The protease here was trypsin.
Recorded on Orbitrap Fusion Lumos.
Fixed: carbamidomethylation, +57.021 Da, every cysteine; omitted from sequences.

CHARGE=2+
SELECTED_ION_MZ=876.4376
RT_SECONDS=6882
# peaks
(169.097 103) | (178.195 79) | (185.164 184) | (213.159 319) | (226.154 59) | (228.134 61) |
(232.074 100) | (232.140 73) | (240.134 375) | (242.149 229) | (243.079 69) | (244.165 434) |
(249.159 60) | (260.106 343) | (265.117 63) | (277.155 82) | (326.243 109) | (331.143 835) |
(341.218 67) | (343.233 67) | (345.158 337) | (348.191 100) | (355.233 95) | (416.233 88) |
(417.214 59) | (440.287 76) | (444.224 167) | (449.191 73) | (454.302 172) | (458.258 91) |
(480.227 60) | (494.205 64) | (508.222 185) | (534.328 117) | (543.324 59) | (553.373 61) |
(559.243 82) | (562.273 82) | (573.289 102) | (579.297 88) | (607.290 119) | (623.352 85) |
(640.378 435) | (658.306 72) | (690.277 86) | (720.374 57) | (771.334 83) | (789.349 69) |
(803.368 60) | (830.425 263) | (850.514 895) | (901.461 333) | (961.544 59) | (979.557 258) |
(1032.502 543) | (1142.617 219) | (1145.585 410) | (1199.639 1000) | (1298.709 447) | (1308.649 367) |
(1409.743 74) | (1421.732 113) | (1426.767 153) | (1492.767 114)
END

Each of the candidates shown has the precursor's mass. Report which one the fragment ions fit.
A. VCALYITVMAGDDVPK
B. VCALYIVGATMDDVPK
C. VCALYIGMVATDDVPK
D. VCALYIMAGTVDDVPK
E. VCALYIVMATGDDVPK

Option D: VCALYIMAGTVDDVPK. b and y ions with a match: 14 for A, 14 for B, 14 for C, 16 for D and 14 for E.

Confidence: 0.99
Ions assigned: 226.154 [y2-H2O+], 244.165 [y2+], 260.106 [b2+], 331.143 [b3+], 343.233 [y3+], 345.158 [int CAL], 348.191 [int ALY], 416.233 [a4+], 444.224 [b4+], 458.258 [y4+], 508.222 [int CALY], 573.289 [y5+], 579.297 [a5+], 607.290 [b5+], 720.374 [b6+], 830.425 [y8+], 901.461 [y9+], 1032.502 [y10+], 1145.585 [y11+], 1308.649 [y12+], 1421.732 [y13+], 1492.767 [y14+]
Probable co-eluting peptide: VLIQVGYEPLPPTIGR/2 at m/z 876.50, with 213.159 [b2+], 232.140 [y2+], 326.243 [b3+], 454.302 [b4+], 543.324 [y5+], 553.373 [b5+], 640.378 [y6+], 850.514 [y8+], 979.557 [y9+], 1142.617 [y10+], 1199.639 [y11+], 1298.709 [y12+], 1426.767 [y13+]